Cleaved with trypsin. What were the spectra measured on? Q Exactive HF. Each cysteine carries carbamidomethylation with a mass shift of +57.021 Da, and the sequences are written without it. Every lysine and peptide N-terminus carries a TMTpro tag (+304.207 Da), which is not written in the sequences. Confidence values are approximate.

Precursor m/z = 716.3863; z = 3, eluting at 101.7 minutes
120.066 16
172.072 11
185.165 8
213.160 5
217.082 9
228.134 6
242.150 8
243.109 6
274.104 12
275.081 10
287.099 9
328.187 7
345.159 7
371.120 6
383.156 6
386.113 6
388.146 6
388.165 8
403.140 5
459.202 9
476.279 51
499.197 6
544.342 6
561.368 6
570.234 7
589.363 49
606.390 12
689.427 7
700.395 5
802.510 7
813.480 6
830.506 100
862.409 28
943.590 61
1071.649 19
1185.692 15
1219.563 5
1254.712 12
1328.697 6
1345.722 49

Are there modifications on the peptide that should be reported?
No reportable modification.

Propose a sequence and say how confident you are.
GNLQLLQNCLAVLNGDT (confidence 0.99)

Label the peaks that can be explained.
120.066 y1+; 172.072 internal NG; 185.165 internal VL-CO; 213.160 internal VL; 217.082 y2-H2O+; 228.134 internal NL; 242.150 internal LQ; 243.109 internal QN; 274.104 y3-H2O+; 275.081 internal NC; 287.099 internal NGD; 345.159 internal CLA; 388.146 y4-H2O+; 388.165 internal NCL; 403.140 internal QNC; 459.202 internal NCLA; 476.279 b2+; 561.368 a3+; 589.363 b3+; 700.395 b4-NH3+; 802.510 a5+; 813.480 b5-NH3+; 830.506 b5+; 943.590 b6+; 1071.649 b7+; 1185.692 b8+; 1328.697 b9-NH3+; 1345.722 b9+

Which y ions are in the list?
y1.